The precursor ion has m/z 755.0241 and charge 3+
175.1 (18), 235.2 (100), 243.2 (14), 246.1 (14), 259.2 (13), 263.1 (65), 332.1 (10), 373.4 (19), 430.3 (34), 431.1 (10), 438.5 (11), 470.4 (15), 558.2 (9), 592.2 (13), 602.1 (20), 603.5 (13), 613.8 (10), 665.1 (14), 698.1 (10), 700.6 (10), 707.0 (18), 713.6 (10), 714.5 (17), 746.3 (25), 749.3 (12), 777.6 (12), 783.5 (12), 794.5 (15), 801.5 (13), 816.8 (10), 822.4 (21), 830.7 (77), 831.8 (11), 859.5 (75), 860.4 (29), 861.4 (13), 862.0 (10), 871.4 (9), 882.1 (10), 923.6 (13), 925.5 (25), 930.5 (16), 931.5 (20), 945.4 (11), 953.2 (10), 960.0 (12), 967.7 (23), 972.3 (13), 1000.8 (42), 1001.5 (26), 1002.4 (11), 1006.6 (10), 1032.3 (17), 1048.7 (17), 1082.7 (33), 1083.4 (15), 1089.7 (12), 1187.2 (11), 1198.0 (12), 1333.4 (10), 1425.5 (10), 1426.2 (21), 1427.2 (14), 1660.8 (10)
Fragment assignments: y1 at 175.1, y2 at 246.1, y7 at 859.5, y7 2+ at 430.3, y8 at 930.5, y17 2+ at 1000.8, b2 at 263.1, b8 at 925.5, b14 at 1660.8, b14 2+ at 830.7, a2 at 235.2, y7 M+1 at 860.4
Putative peptide: VYVIEPHSMEFAPC[Carbamidomethyl]QVEAR via the M+1 peak, probability 25%; else VYVIEPHSMEFAPC[Carbamidomethyl]Q[Deamidated]VEAR, probability 20%
A deamidated peptide is hard to tell from a heavier isotope of the unmodified one.
Measured neutral mass: 2262.050 Da (M+1 peak)

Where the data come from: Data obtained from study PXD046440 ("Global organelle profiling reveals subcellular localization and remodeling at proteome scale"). The study's record names Homo sapiens and Human coronavirus OC43. Conditions of this sample: strain: HEK293; material: cells. Digestion enzyme: trypsin. Fragmentation by HCD; spectra measured on Orbitrap Fusion Lumos. Fragment masses are of low resolution, good to about 0.5 m/z.